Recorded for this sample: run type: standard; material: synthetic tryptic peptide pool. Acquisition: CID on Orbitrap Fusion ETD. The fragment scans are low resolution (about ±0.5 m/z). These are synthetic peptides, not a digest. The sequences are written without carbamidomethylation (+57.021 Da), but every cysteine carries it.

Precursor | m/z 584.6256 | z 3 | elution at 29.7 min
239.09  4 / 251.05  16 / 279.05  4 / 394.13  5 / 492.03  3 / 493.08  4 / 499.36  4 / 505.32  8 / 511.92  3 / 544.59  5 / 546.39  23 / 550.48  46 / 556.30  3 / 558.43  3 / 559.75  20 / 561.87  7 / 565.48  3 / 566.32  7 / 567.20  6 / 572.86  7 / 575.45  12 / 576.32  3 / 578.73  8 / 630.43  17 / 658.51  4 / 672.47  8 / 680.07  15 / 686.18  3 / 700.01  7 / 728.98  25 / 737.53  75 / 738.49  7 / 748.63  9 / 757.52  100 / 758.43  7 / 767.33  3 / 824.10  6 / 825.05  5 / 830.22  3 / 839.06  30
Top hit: DYDVHHLHRGLLGYG (prob. 99%)
Chemical formula: C79H114N24O22
Calculated mass: 1750.8540 Da
Bonds covered: 9 of 14
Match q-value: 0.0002
Neutral mass: 1750.855 Da
Specificity: one end was not made by the enzyme
Residues whose order the peaks leave open: V4-H5, L7-L11
Matched peaks: 239.09 = y2, 561.87 = y10^2, 680.07 = y12^2, 737.53 = y13^2, 546.39 = y14^3, 279.05 = b2, 394.13 = b3, 767.33 = b6, 672.47 = b11^2, 728.98 = b12^2, 757.52 = b13^2, 839.06 = b14^2, 559.75 = b14^3, 748.63 = b13-H2O^2, 251.05 = a2, 505.32 = b13^3 or y5-NH3, 630.43 = y11^2 or b5